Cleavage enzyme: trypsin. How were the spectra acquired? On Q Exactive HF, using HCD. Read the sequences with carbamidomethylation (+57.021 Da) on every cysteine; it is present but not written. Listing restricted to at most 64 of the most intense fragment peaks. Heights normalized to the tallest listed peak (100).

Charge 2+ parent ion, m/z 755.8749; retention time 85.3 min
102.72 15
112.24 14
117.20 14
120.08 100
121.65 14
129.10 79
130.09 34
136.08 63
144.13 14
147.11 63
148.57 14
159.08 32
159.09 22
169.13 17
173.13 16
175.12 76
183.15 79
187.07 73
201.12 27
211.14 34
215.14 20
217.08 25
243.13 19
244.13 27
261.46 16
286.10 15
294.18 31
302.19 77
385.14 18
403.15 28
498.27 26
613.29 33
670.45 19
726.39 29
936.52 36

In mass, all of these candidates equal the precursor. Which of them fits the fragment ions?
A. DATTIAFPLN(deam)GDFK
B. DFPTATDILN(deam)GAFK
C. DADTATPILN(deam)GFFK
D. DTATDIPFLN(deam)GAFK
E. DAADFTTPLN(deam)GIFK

Best fit: C

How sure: 99%
Peak identities: 120.08 is immonium F, 129.10 is y1-H2O, 130.09 is y1-NH3, 147.11 is y1, 159.08 is a2, 183.15 is int PI-CO, 187.07 is b2, 211.14 is int PI, 217.08 is int DT, 294.18 is y2, 385.14 is b4-H2O, 403.15 is b4, 498.27 is y4, 613.29 is y5, 726.39 is y6, 936.52 is y8